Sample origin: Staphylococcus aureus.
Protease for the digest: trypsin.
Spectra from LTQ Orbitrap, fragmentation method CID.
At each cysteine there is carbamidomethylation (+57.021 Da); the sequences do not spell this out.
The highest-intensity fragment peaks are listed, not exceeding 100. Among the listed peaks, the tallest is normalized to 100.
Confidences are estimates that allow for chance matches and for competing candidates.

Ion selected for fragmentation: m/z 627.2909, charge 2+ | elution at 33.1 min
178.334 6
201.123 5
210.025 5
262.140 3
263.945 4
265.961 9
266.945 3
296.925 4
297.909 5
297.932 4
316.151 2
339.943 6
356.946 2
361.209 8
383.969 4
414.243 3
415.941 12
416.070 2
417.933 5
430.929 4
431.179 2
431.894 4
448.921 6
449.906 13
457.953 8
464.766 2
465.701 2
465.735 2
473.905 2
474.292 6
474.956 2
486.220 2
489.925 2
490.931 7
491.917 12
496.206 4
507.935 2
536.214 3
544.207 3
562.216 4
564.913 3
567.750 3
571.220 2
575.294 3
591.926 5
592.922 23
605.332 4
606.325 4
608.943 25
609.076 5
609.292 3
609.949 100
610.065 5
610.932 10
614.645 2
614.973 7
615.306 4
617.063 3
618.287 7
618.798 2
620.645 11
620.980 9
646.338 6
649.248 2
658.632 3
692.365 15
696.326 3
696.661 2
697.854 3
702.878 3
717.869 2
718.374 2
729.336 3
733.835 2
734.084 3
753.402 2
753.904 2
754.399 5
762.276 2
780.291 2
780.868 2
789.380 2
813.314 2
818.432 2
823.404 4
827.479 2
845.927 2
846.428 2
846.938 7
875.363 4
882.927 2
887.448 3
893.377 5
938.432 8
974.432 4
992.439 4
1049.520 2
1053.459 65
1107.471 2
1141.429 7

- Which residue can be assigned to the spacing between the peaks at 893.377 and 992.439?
  Observed difference: 99.062. Matching residue: valine (V). Residue mass: 99.068.

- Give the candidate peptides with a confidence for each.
  SIDDMSMIVDK - secure, 99%

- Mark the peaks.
  262.140: y2; 361.209: y3; 474.292: y4; 605.332: y5; 692.365: y6; 823.404: y7; 938.432: y8; 1053.459: y9; 201.123: b2; 316.151: b3; 431.179: b4; 562.216: b5; 649.248: b6; 780.291: b7; 893.377: b8; 992.439: b9; 1107.471: b10; 544.207: b5-H2O; 762.276: b7-H2O; 875.363: b8-H2O; 974.432: b9-H2O; 618.287: precursor-H2O++

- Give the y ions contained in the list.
  y2, y3, y4, y5, y6, y7, y8 and y9.

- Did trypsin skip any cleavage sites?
  It has none.

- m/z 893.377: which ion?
  Ion b8 is the peak at m/z 893.377: the first 8 residues (SIDDMSMI), charge 1+.